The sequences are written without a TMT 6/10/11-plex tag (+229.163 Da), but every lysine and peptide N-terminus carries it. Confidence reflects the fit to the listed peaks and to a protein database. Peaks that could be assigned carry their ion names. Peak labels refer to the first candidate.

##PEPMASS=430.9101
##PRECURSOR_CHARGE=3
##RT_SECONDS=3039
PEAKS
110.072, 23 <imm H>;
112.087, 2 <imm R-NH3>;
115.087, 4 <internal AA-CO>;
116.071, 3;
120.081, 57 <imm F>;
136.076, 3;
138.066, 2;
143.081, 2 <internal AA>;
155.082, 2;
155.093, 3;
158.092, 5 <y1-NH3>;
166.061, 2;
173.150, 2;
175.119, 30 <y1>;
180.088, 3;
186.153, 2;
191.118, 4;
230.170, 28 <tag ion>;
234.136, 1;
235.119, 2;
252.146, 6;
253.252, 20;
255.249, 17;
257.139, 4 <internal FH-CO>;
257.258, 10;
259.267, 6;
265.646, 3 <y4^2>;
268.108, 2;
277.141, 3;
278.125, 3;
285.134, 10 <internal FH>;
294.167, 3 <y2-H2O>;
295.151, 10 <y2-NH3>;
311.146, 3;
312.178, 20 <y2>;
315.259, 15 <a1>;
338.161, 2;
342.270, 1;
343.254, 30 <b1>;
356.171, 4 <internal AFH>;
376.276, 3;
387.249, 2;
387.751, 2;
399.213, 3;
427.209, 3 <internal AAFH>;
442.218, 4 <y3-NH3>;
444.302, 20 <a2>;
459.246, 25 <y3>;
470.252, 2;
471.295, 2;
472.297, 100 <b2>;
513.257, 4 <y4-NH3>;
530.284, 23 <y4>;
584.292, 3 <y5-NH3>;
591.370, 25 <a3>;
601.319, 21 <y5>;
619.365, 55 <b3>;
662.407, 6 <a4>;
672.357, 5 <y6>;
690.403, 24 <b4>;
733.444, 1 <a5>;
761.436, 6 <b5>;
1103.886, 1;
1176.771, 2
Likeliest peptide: LEFAAAFHR, high
Mods: only the fixed ones
Formula: C58[13C]4H92N15[15N]O14
Theoretical neutral mass: 1289.7083 Da
Precursor mass error: +0.1 ppm
Bonds covered: 8 of 8
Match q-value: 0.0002
Protein match: leucine--tRNA ligase (KIW84_054755, A0A9D5AIW8)
Protein positions: 101-109
Protein's organism: Pisum sativum
Precursor neutral mass: 1289.708 Da

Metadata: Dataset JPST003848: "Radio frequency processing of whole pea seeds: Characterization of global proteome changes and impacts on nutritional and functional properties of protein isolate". Source species: Lathyrus oleraceus subsp. oleraceus. The proteins underwent trypsin digestion. Acquisition was done on Q Exactive.